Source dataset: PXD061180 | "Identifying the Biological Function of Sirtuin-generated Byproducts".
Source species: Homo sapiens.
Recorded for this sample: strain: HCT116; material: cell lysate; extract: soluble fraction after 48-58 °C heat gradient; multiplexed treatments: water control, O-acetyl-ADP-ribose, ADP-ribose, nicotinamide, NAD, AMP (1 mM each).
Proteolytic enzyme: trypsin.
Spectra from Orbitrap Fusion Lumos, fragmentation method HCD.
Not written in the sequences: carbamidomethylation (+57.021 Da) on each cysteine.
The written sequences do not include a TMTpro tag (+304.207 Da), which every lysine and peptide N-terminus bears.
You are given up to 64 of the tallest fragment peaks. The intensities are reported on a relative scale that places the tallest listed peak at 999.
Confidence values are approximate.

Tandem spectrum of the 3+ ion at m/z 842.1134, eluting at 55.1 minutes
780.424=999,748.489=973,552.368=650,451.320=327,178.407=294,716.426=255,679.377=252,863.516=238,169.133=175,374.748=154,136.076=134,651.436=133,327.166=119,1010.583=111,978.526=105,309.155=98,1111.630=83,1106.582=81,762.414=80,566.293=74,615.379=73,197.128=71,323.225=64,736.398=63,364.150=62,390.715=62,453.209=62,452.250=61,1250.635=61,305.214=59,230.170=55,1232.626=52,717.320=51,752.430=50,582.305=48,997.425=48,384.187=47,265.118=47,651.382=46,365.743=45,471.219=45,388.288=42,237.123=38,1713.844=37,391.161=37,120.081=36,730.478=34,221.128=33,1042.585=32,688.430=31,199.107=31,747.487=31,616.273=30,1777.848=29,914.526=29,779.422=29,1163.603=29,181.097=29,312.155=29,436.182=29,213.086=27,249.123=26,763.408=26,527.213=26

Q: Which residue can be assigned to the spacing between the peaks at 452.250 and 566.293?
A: The peaks are 114.043 apart, matching asparagine (N) with residue mass 114.043.

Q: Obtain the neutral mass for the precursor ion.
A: 2523.318 Da; that is (m/z − 1.00728) times 3.

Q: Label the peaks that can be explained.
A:
- 780.424: b4
- 748.489: y4
- 552.368: y2
- 451.320: y1
- 716.426: b4-CH4SO
- 679.377: b3
- 863.516: y5
- 169.133: int. PV-CO
- 374.748: y4(2+)
- 136.076: Y immonium
- 651.436: y3
- 327.166: int. PTQ
- 1010.583: y6
- 978.526: b6
- 309.155: int. PTQ-H2O
- 1111.630: y7
- 1106.582: b7
- 762.414: b4-H2O
- 566.293: b2
- 615.379: b3-CH4SO
- 197.128: int. PV
- 364.150: int. TFD
- 452.250: b1
- 1250.635: b9
- 305.214: tag ion
- 1232.626: b9-H2O
- 752.430: a4
- 384.187: int. PTQG
- 265.118: int. YT
- 651.382: a3
- 365.743: y4-H2O(2+)
- 471.219: int. PTQGS
- 237.123: int. YT-CO
- 120.081: F immonium
- 730.478: y4-H2O
- 221.128: int. TF-CO
- 1042.585: b7-CH4SO
- 199.107: int. TP
- 914.526: b6-CH4SO
- 1163.603: b8
- 181.097: int. TP-H2O
- 312.155: int. DPV
- 436.182: int. QGSY
- 213.086: int. DP
- 249.123: int. TF
- 527.213: int. YTFD

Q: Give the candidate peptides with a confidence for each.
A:
* M[Oxidation]NLTPTQGSYTFDPVTK [0.99]